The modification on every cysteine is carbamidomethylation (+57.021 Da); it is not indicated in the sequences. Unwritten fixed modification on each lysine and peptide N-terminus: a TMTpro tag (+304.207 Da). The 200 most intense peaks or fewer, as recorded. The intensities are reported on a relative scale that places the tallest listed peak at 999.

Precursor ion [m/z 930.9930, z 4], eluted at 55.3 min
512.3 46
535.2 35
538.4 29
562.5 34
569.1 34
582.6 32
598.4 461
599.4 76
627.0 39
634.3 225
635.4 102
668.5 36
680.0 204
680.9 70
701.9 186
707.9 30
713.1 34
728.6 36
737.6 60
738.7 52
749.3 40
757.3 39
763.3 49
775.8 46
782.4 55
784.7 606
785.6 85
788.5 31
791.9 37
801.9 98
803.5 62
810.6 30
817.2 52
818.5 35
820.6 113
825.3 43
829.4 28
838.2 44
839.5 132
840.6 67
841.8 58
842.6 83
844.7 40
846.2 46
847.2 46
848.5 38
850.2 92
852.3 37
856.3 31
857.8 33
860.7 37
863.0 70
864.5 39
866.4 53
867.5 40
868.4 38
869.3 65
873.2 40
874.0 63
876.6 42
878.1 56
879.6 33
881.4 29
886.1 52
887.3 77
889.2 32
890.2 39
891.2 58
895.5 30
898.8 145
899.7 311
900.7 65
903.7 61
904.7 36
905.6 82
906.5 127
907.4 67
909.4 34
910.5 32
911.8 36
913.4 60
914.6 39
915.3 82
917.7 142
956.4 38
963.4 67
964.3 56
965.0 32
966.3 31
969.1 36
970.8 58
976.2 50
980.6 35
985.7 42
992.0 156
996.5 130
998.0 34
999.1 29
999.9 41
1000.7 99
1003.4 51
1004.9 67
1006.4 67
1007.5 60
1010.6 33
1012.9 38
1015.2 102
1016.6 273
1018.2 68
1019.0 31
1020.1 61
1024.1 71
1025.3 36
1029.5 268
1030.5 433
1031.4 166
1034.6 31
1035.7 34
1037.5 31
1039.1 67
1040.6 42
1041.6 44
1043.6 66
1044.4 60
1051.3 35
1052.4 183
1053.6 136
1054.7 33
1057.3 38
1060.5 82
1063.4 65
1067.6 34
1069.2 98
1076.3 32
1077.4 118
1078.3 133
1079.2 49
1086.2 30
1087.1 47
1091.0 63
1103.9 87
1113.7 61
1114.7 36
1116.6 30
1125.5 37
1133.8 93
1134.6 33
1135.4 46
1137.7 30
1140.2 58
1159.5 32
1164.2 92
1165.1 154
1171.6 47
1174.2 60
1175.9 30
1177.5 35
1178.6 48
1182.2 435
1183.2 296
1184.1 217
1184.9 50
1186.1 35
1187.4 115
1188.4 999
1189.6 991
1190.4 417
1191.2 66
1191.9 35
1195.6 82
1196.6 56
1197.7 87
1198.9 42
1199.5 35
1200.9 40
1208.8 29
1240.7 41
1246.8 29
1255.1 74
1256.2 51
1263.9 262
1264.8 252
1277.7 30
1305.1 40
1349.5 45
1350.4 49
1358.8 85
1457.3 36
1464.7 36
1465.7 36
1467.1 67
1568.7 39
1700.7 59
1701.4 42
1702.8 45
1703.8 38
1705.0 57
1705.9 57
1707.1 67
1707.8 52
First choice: KTGQGDYPLNNELDKEQEDVASTTR
Estimated confidence: 98%
Calculated mass: 3719.9424 Da
Mass error: +0.1 ppm
Bond coverage: 7 of 24
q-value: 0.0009
Source protein: E3 UFM1-protein ligase 1 (UFL1, O94874)
Residues: 745-769
Order not shown by the fragments: K1-D6, L9-K15, E16-E18, A21-R25
Assigned peaks:
784.7,y11++ or b9++
598.4,b6++
1182.2,y18++
1263.9,y19++
634.3,y6
680.0,b7++
898.8,y13++ or b11++
1077.4,y16++ or b14++
820.6,b2-H2O
635.4,y6 isotope
1133.8,y17++
1358.8,b7
1195.6,b6
1196.6,b6 isotope
1135.4,y10
749.3,y7
535.2,y5

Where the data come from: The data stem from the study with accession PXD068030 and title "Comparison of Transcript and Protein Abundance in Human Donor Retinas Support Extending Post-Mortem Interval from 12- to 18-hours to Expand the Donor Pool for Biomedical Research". Species: Homo sapiens. Sample details: material: retina (macular punch inferior to fovea); mixed in multiplex: post-mortem interval 12 h and 18 h, 7 donors; fraction: high pH fraction 25% acetonitrile. Protease: trypsin. Measured on Orbitrap Eclipse (CID). Fragment masses are of low resolution, good to about 0.5 m/z.